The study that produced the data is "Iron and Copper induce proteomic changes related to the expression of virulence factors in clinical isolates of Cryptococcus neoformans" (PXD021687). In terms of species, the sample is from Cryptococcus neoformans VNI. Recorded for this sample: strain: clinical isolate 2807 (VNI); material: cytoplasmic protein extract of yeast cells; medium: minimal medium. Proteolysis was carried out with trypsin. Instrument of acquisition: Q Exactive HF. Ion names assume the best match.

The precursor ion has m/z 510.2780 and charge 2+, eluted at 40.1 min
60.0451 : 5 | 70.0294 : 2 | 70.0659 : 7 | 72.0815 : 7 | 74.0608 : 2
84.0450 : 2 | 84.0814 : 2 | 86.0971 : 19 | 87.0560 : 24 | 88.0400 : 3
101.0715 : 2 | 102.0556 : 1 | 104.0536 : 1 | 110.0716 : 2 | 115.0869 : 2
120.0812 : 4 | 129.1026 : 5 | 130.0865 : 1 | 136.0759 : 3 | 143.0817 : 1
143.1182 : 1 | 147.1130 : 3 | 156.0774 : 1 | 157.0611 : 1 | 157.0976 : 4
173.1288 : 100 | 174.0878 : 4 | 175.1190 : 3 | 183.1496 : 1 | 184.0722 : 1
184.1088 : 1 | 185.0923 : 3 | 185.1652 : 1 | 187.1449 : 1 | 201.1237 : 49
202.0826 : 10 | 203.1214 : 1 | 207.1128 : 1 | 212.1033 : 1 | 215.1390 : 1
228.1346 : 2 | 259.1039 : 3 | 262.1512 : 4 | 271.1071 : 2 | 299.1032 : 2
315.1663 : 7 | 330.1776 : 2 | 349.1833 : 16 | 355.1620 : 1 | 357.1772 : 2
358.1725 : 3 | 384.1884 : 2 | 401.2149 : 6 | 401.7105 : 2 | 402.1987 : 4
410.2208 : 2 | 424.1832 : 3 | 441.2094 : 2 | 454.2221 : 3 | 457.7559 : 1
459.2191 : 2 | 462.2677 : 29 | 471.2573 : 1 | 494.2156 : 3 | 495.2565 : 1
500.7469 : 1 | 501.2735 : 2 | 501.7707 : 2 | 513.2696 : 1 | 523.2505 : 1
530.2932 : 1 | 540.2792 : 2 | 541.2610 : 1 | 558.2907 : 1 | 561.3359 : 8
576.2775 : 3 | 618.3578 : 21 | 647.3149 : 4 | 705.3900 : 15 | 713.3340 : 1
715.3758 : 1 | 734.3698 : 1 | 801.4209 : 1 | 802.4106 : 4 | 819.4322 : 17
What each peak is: 60.05 a1; 72.08 Imm-V; 86.10 Imm-L/I; 87.06 Imm-N; 129.10 internal GV-CO; 157.10 internal GV; 173.13 a2; 174.09 internal NS-CO; 175.12 y1; 184.07 internal NS-H2O; 201.12 b2; 202.08 internal NS; 228.13 internal LN; 259.10 internal NSG; 262.15 y2; 315.17 b3; 349.18 y3; 358.17 internal NSGV; 384.19 b4-H2O; 401.21 y8-H2O²⁺; 401.71 y8-NH3²⁺; 402.20 b4; 410.22 y8²⁺; 441.21 b5-H2O; 457.76 y9-H2O²⁺; 459.22 b5; 462.27 y4; 501.27 precursor-H2O²⁺; 501.77 precursor-H2O²⁺+i; 530.29 a6; 540.28 b6-H2O; 541.26 b6-NH3; 558.29 b6; 561.34 y5; 618.36 y6; 705.39 y7; 801.42 y8-H2O; 802.41 y8-NH3; 819.43 y8
Shortlist:
#1 SLNSGVLSSR - high
Formula: C41H74N14O16
Calculated mass: 1018.5407 Da
Explained intensity: 82%
Taxon: Cryptococcus neoformans
Measured neutral mass: 1018.541 Da
Stretches of unproven order: S1-L2